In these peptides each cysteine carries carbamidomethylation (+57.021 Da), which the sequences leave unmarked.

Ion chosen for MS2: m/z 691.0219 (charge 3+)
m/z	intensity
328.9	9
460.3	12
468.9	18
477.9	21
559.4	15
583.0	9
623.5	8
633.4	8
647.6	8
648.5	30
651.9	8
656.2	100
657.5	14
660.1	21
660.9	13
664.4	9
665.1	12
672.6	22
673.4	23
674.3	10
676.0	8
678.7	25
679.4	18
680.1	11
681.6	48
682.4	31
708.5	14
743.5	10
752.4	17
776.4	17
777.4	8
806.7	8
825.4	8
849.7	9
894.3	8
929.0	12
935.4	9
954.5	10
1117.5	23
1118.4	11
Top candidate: TISSHLIYSDPNSPVSPTR
Confidence: probable, 90%
Alternatives: n/a
Modifications: none | Elemental formula: C90H143N25O31 | Theoretical neutral mass: 2070.0382 Da | Backbone bonds with an ion: 7 of 18 | Order not fixed by the main ion series: S3-I7, Y8-D10, P11-N12, P14-V15, S16-R19
Fragment ions:
328.9	9	y6++
460.3	12	y4+
468.9	18	y9-H2O++
477.9	21	y9++
559.4	15	y5+ or b10++
583.0	9	?
623.5	8	?
633.4	8	?
647.6	8	?
648.5	30	?
651.9	8	?
656.2	100	y6+ or b12-H2O++
657.5	14	y18+++
660.1	21	?
660.9	13	?
664.4	9	?
665.1	12	b12++
672.6	22	?
673.4	23	?
674.3	10	?
676.0	8	?
678.7	25	?
679.4	18	?
680.1	11	?
681.6	48	?
682.4	31	?
708.5	14	b13++
743.5	10	y7+
752.4	17	b7+
776.4	17	?
777.4	8	?
806.7	8	b15++
825.4	8	?
849.7	9	?
894.3	8	?
929.0	12	y17++
935.4	9	?
954.5	10	y9+
1117.5	23	b10+
1118.4	11	b10+ isotope

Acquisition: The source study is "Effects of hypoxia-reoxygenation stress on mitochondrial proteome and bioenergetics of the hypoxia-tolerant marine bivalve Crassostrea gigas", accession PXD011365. Organism: Magallana gigas. Sample conditions: material: gill mitochondria; extract: phosphoprotein-enriched mitochondrial proteins. Digest: trypsin. Fragment masses are of low resolution, good to about 0.5 m/z.